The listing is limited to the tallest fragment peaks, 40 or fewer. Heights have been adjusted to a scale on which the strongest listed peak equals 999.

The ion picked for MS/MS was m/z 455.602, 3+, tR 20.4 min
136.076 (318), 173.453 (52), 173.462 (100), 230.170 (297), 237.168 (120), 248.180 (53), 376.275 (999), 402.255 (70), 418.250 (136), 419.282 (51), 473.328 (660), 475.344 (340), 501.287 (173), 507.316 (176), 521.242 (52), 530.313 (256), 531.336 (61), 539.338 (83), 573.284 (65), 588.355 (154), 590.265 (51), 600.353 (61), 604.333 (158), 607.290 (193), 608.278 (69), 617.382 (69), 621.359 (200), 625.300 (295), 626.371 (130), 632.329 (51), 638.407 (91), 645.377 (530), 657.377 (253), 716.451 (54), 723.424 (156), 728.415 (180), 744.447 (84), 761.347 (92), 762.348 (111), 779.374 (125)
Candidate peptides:
  [TMT6plex]-STLGGVNMK[TMT6plex] [0.99]
PTMs: a TMT 6/10/11-plex tag on the N-terminus and a TMT 6/10/11-plex tag on K9; Cleavages seen: 7 of 8; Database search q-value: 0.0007; Protein: Testicular spindle-associated protein SHCBP1L (SHCBP1L, Q9BZQ2); Location: 562-570; Precursor neutral mass: 1363.784 Da; Order not shown by the fragments: S1-T2
Fragment annotation:
136.076 318 unknown
173.453 52 unknown
173.462 100 unknown
230.170 297 whole tag
237.168 120 unknown
248.180 53 unknown
376.275 999 y1
402.255 70 unknown
418.250 136 b2
419.282 51 unknown
473.328 660 unknown
475.344 340 unknown
501.287 173 unknown
507.316 176 y2
521.242 52 unknown
530.313 256 unknown
531.336 61 b3
539.338 83 unknown
573.284 65 unknown
588.355 154 b4
590.265 51 unknown
600.353 61 unknown
604.333 158 y3-NH3
607.290 193 unknown
608.278 69 unknown
617.382 69 a5
621.359 200 y3
625.300 295 unknown
626.371 130 unknown
632.329 51 unknown
638.407 91 unknown
645.377 530 b5
657.377 253 unknown
716.451 54 a6
723.424 156 unknown
728.415 180 unknown
744.447 84 b6
761.347 92 unknown
762.348 111 unknown
779.374 125 unknown

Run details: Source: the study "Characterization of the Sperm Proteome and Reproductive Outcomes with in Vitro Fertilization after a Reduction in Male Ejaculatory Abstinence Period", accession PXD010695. Sample species: Homo sapiens. Experimental condition: material: sperm from semen; clinical group: normal. Peptides were generated by digestion with trypsin. MS2 spectra: HCD, acquired on Orbitrap Fusion.